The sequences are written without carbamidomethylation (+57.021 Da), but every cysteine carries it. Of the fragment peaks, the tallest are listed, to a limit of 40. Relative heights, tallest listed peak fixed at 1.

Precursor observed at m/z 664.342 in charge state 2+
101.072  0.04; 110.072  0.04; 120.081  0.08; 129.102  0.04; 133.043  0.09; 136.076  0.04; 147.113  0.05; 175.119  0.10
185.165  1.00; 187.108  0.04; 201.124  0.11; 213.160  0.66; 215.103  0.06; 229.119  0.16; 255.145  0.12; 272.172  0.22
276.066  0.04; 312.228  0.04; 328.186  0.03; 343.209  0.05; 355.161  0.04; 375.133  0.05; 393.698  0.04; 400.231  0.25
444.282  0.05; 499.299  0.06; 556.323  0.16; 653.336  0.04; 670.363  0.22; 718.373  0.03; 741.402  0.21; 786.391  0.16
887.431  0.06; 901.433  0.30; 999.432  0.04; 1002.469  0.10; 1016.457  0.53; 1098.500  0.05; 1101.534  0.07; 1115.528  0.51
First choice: VIVDCANGVGAPR (prob. 99%)
Chemical formula: C55H94N18O18S | Calculated mass: 1326.6714 Da | Explained intensity: 81% | Bonds covered: 11 of 12 | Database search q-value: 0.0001 | Residues whose order the peaks leave open: V1-I2
Peak annotations:
101.072  0.04 "unknown"; 110.072  0.04 "unknown"; 120.081  0.08 "unknown"; 129.102  0.04 "unknown"; 133.043  0.09 "imm C(cam)"; 136.076  0.04 "unknown"; 147.113  0.05 "unknown"; 175.119  0.10 "y1"
185.165  1.00 "a2"; 187.108  0.04 "internal VD-CO"; 201.124  0.11 "unknown"; 213.160  0.66 "b2"; 215.103  0.06 "internal VD"; 229.119  0.16 "unknown"; 255.145  0.12 "y2-NH3"; 272.172  0.22 "y2"
276.066  0.04 "internal DC"; 312.228  0.04 "b3"; 328.186  0.03 "internal IVD"; 343.209  0.05 "y3"; 355.161  0.04 "unknown"; 375.133  0.05 "internal VDC"; 393.698  0.04 "unknown"; 400.231  0.25 "y4"
444.282  0.05 "unknown"; 499.299  0.06 "y5"; 556.323  0.16 "y6"; 653.336  0.04 "y7-NH3"; 670.363  0.22 "y7"; 718.373  0.03 "unknown"; 741.402  0.21 "y8"; 786.391  0.16 "unknown"
887.431  0.06 "unknown"; 901.433  0.30 "y9"; 999.432  0.04 "y10-NH3"; 1002.469  0.10 "unknown"; 1016.457  0.53 "y10"; 1098.500  0.05 "y11-NH3"; 1101.534  0.07 "unknown"; 1115.528  0.51 "y11"

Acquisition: Digest: trypsin. MS2 fragmentation method: HCD.